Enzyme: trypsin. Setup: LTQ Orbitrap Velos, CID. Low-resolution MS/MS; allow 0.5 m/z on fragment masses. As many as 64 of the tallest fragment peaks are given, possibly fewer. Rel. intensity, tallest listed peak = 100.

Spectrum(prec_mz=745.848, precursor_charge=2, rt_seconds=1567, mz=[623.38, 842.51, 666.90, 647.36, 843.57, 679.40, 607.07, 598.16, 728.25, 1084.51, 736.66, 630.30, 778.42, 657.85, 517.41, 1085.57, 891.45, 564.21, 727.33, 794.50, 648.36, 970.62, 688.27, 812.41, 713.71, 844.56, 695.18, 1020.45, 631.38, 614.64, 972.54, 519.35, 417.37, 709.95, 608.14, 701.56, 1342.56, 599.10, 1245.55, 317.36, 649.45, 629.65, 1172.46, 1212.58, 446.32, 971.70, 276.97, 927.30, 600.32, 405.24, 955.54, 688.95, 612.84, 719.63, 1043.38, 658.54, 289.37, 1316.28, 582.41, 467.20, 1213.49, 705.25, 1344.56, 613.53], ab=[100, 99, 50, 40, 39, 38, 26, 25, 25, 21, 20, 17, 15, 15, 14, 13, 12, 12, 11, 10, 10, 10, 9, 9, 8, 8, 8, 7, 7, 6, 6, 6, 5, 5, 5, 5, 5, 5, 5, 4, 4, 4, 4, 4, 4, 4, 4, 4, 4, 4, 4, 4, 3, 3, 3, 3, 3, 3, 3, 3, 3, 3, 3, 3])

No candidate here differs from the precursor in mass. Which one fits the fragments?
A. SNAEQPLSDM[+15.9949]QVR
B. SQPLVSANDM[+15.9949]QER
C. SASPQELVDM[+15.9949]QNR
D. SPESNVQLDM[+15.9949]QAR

Answer: C
Number of matched b and y ions: 1 for A, 1 for B, 16 for C and 4 for D.

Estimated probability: 99%
Matched peaks: 289.37 y2 +NR; 417.37 y3 +Q; 564.21 y4 +M[+15.9949]; 679.40 y5 +D; 778.42 y6 +V; 891.45 y7 +L; 446.32 y7++; 1020.45 y8 +E; 1245.55 y10 +PQ; 623.38 y10++; 666.90 y11++ +S; 812.41 b8; 927.30 b9 +D; 657.85 y11-H2O++; 582.41 b6-H2O; 695.18 b7-H2O; 794.50 b8-H2O; 736.66 prec-H2O++